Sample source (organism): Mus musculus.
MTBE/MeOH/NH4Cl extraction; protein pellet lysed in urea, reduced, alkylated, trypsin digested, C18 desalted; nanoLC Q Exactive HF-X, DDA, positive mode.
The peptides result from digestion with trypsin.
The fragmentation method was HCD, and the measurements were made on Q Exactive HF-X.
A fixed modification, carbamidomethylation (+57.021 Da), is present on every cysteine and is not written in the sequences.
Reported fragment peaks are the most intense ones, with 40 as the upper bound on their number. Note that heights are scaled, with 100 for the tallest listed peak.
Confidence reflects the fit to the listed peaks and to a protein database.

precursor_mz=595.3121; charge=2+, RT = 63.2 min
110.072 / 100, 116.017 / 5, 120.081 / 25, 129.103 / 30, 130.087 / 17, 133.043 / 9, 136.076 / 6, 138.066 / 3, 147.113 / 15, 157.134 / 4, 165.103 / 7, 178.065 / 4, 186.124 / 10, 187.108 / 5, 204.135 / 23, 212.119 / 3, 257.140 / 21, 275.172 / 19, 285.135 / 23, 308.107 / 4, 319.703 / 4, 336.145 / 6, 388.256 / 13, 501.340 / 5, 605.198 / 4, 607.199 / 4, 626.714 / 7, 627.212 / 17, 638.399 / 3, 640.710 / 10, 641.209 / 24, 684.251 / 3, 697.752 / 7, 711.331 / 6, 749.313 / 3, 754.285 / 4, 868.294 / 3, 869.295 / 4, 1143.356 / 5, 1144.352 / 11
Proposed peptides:
* LDHCLPLHGK	toss-up
Precursor neutral mass: 1188.610 Da
Interpreted peaks:
y1: 147.113
y2: 204.135
y1-H2O: 129.103
y1-NH3: 130.087
y2-H2O: 186.124
y2-NH3: 187.108
Imm-H: 110.072
Imm-C(cam): 133.043
Another precursor seems to contribute: HFCCFDCDHILAGK (3+, m/z 593.92): y3 275.172, b2 285.135, y4 388.256, y5 501.340, b4 605.198, y6 638.399